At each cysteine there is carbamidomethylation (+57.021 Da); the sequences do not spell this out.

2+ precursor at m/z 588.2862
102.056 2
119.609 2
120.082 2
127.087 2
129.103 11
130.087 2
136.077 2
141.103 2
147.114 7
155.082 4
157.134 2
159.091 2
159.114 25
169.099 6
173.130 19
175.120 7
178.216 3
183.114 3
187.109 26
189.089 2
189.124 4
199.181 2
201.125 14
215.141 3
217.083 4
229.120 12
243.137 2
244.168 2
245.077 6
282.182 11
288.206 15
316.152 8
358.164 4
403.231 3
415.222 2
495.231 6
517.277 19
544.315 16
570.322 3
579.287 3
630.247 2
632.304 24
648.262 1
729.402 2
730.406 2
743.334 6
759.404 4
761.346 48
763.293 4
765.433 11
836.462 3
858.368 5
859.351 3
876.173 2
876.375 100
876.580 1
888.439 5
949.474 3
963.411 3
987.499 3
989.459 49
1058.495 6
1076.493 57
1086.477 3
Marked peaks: {"y2 +RL": 288.206, "y3 +D": 403.231, "y4 +N": 517.277, "y5 +D": 632.304, "y6 +E": 761.346, "y7 +D": 876.375, "y8 +L": 989.459, "y8^2": 495.231, "y9 +S": 1076.493, "b2 +VS": 187.109, "b4 +LD": 415.222, "y6-H2O": 743.334, "y7-H2O": 858.368, "y7-NH3": 859.351, "b2-H2O": 169.099, "b3-H2O": 282.182, "a2": 159.114, "int. SL-CO": 173.130, "int. SL-H2O": 183.114, "int. SL": 201.125, "int. DE-CO": 217.083, "int. LD": 229.120, "int. DE": 245.077, "int. SLD": 316.152, "int. LDE": 358.164, "imm(E)": 102.056}
Assignment: VSLDEDNDRL 99%
Calculated monoisotopic mass: 1174.5466 Da; Matched intensity: 77%; Observed mass: 1174.558 Da; Cleavage: one end was not made by the enzyme; Order taken from the database: R9-L10

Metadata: Conditions of this sample: run type: standard; material: synthetic tryptic peptide pool. Acquisition: HCD on Orbitrap Fusion ETD. Material: synthetic peptides.